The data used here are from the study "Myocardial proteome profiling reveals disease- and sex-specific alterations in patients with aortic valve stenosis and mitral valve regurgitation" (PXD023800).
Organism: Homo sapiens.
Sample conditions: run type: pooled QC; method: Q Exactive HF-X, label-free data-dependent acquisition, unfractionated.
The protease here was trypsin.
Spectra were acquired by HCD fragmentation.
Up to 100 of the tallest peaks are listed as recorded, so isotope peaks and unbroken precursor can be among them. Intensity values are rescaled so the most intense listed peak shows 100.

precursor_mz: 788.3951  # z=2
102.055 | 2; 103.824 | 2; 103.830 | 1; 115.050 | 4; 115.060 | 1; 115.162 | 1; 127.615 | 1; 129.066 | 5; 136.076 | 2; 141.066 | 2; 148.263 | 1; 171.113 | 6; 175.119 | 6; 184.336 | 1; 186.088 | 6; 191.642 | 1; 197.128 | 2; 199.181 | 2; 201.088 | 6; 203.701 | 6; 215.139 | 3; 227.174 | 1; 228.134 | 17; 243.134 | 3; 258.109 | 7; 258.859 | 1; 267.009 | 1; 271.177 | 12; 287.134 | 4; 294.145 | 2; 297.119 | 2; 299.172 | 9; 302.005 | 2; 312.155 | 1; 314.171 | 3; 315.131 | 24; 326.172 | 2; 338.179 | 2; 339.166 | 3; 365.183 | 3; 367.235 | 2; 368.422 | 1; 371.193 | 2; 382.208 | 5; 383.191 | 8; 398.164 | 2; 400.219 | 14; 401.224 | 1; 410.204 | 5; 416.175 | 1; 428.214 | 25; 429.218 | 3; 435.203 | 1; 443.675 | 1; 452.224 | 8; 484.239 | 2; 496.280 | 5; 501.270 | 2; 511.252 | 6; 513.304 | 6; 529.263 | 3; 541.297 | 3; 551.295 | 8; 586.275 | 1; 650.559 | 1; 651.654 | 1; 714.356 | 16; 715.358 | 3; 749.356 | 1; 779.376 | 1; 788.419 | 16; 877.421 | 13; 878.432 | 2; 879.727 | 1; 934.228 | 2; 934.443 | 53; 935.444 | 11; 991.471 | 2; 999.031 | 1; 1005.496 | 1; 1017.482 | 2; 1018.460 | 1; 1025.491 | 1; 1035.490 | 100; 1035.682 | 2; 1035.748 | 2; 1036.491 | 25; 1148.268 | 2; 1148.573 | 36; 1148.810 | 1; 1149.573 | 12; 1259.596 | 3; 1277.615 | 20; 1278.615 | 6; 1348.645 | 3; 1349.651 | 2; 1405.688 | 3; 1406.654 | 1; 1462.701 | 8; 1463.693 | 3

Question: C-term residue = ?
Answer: It is arginine (R).

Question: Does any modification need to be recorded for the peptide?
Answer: None to report.

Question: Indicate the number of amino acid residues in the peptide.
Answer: Residues: 14.

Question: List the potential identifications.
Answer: IGGAEITGYYVNYR, probability 99%

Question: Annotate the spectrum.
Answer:
- 102.055: imm(E)
- 115.050: int(GG)
- 129.066: int(GA)
- 136.076: imm(Y)
- 171.113: b2
- 175.119: y1
- 186.088: int(GGA)
- 197.128: int(IT-18)
- 201.088: int(AE)
- 215.139: int(IT)
- 228.134: b3
- 243.134: int(EI)
- 258.109: int(GAE)
- 271.177: a4
- 299.172: b4
- 314.171: int(AEI)
- 315.131: int(GGAE)
- 338.179: y2
- 371.193: int(GAEI)
- 400.219: a5
- 401.224: a5 isotope
- 410.204: b5-18
- 428.214: b5
- 429.218: b5 isotope
- 435.203: y3-17
- 452.224: y3
- 513.304: a6
- 541.297: b6
- 551.295: y4
- 714.356: y5
- 715.358: y5 isotope
- 877.421: y6
- 878.432: y6 isotope
- 934.443: y7
- 935.444: y7 isotope
- 1017.482: y8-18
- 1018.460: y8-17
- 1025.491: b10
- 1035.490: y8
- 1036.491: y8 isotope
- 1148.573: y9
- 1149.573: y9 isotope
- 1259.596: y10-18
- 1277.615: y10
- 1278.615: y10 isotope
- 1348.645: y11
- 1349.651: y11 isotope
- 1405.688: y12
- 1462.701: y13
- 1463.693: y13 isotope

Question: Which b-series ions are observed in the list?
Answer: b2, b3, b4, b5, b6 and b10.

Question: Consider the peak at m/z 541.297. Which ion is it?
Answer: m/z 541.297 = b6; the first 6 residues (IGGAEI), charge 1+.

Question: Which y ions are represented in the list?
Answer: y1, y2, y3, y4, y5, y6, y7, y8, y9, y10, y11, y12 and y13.